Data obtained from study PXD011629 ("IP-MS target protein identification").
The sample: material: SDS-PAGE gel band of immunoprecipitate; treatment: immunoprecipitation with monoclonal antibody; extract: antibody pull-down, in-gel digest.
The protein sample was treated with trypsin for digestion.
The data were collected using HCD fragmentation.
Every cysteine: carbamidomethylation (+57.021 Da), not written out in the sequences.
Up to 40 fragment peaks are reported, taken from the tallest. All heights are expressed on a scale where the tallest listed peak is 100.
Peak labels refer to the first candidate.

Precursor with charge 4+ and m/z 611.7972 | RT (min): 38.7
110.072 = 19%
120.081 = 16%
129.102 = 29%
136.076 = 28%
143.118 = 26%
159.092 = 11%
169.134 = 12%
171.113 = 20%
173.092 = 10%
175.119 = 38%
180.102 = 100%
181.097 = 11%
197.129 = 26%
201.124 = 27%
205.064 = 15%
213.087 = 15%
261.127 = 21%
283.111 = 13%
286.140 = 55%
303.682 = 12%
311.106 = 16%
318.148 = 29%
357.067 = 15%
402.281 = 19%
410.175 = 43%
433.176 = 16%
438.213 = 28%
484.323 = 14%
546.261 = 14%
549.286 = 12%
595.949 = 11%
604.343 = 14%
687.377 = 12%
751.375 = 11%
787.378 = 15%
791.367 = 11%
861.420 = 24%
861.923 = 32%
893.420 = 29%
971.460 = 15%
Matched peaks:
m/z 175.119: y1 +R
m/z 402.281: y3 +VK
m/z 604.343: y5 +SD
m/z 751.375: y6 +M[Oxidation]
m/z 971.460: y8 +GY
m/z 787.378: y14²⁺
m/z 893.420: y16²⁺ +PD
m/z 595.949: y16³⁺
m/z 261.127: b2 +IM[Oxidation]
m/z 318.148: b3 +G
m/z 546.261: b5 +LD
m/z 687.377: y6-CH4SO
m/z 861.420: y16-CH4SO²⁺
m/z 197.129: b2-CH4SO
m/z 286.140: internal GLD
m/z 433.176: internal M[Oxidation]GLD
m/z 110.072: immonium H
m/z 136.076: immonium Y
m/z 861.923: y16-CH4SO²⁺ iso1
Candidates, best first:
#1 IM[Oxidation]GLDLPDGGHLTHGYM[Oxidation]SDVKR - high, 90%
Modified residues: oxidation on M2 and oxidation on M17
Calculated mass: 2443.1624 Da
Explained intensity: 48%
Cleavages seen: 10 of 21
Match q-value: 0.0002
Source protein: Serine hydroxymethyltransferase, mitochondrial (SHMT2, P34897)
Taxon: Homo sapiens
Measured neutral mass: 2443.160 Da
Order not shown by the fragments: I1-M2, L4-D5, P7-D8, G9-H14, G15-Y16, S18-D19, V20-K21